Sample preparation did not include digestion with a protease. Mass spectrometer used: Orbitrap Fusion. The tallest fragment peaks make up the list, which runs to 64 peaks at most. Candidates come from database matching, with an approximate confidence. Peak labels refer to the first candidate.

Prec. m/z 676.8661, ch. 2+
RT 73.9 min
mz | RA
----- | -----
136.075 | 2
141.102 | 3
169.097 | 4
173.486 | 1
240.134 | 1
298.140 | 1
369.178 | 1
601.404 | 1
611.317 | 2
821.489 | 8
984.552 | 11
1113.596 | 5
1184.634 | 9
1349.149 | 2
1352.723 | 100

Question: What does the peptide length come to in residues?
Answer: Residue count: 12.

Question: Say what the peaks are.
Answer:
601.40 → y(5)+
821.49 → y(7)+ +GY
984.55 → y(8)+ +Y
1113.60 → y(9)+ +E
1184.63 → y(10)+ +A
169.10 → b(2)+ +AP
240.13 → b(3)+ +A
369.18 → b(4)+ +E
611.32 → b(11)++
141.10 → a(2)+
1352.72 → prec+
298.14 → PAE internal
136.08 → imm. Y

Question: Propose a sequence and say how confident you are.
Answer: APAEYGYIRTVL
Confidence: firm, 99%

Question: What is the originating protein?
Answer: Plakophilin-2 (PKP2, Q99959), residues 6 to 17.